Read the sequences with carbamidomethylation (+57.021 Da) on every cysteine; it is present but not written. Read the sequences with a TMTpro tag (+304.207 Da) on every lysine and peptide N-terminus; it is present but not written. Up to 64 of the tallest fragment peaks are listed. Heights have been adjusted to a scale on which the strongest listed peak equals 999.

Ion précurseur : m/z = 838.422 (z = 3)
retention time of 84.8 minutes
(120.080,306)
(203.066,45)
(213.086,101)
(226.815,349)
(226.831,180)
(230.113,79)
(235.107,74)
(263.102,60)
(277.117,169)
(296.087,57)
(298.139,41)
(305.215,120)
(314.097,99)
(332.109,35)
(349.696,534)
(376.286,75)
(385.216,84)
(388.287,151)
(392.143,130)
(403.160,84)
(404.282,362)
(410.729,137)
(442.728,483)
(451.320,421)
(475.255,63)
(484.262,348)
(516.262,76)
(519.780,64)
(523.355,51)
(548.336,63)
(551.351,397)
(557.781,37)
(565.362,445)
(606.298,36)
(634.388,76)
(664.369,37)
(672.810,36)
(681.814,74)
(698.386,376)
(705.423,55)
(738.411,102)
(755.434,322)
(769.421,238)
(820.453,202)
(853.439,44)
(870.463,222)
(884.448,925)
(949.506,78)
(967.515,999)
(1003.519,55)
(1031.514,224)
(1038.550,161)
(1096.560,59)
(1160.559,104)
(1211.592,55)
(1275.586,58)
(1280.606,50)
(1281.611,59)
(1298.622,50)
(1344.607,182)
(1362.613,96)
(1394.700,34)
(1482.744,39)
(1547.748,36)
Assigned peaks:
mz,ion
451.320,y(1)
565.362,y(2)
755.434,y(3)
870.463,y(4)
967.515,y(5)
484.262,y(5)++
1038.550,y(6)
519.780,y(6)++
1482.744,y(10)
404.282,b(1)
551.351,b(2)
698.386,b(3)
769.421,b(4)
884.448,b(5)
1031.514,b(6)
1160.559,b(7)
1275.586,b(8)
1362.613,b(9)
548.336,y(2)-NH3
738.411,y(3)-NH3
853.439,y(4)-NH3
949.506,y(5)-H2O
475.255,y(5)-H2O++
634.388,b(3)-CH4SO
705.423,b(4)-CH4SO
820.453,b(5)-CH4SO
1096.560,b(7)-CH4SO
1211.592,b(8)-CH4SO
1298.622,b(9)-CH4SO
1344.607,b(9)-H2O
376.286,a(1)
523.355,a(2)
1003.519,a(6)
203.066,int DS
213.086,int PD
235.107,int DF-CO
263.102,int DF
277.117,int FE
314.097,int EDS-H2O
332.109,int EDS
392.143,int DFE
403.160,int PDW(+3.99)
120.080,Imm-F
305.215,cleaved tag
Hits: {"VFM(+15.99)ADFEDSLAPDW(+3.99)NK": 0.90}
PTMs: oxidation on M3 and oxidation to kynurenine on W14
Calculated mass: 2512.2441 Da
Measured neutral mass: 2512.244 Da
Order not fixed by the main ion series: none

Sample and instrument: The proteins were cleaved with trypsin. Spectra from Orbitrap Fusion Lumos.